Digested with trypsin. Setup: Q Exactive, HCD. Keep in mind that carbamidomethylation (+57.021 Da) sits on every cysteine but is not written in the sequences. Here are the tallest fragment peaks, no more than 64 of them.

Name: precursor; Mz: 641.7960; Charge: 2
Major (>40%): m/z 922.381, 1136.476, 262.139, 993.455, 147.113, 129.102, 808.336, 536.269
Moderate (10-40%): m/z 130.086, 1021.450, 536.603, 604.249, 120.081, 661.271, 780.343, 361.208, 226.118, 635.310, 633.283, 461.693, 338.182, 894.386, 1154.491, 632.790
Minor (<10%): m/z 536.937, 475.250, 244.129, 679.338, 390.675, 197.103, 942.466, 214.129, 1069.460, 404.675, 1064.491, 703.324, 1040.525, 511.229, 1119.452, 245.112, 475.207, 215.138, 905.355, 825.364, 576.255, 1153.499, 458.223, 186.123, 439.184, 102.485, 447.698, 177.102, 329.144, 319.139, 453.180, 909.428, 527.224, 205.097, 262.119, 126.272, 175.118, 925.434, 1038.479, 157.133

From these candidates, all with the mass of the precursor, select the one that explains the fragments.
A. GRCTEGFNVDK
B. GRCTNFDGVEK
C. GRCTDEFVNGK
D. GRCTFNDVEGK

A, GRCTEGFNVDK.

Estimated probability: 0.99
What each peak is:
m/z 147.11: y1
m/z 262.14: y2
m/z 361.21: y3
m/z 475.25: y4
m/z 679.34: y6
m/z 909.43: y8
m/z 1069.46: y9
m/z 214.13: b2
m/z 475.21: b4
m/z 604.25: b5
m/z 661.27: b6
m/z 808.34: b7
m/z 404.68: b7 2+
m/z 922.38: b8
m/z 461.69: b8 2+
m/z 1021.45: b9
m/z 511.23: b9 2+
m/z 1136.48: b10
m/z 129.10: y1-H2O
m/z 130.09: y1-NH3
m/z 244.13: y2-H2O
m/z 245.11: y2-NH3
m/z 458.22: y4-NH3
m/z 197.10: b2-NH3
m/z 905.36: b8-NH3
m/z 453.18: b8-NH3 2+
m/z 1119.45: b10-NH3
m/z 576.26: a5
m/z 780.34: a7
m/z 894.39: a8
m/z 993.46: a9
m/z 632.79: p-H2O 2+
m/z 633.28: p-NH3 2+
m/z 177.10: GF-CO internal
m/z 205.10: GF internal
m/z 262.12: FN internal
m/z 319.14: GFN internal
m/z 329.14: NVD internal
m/z 120.08: imm. F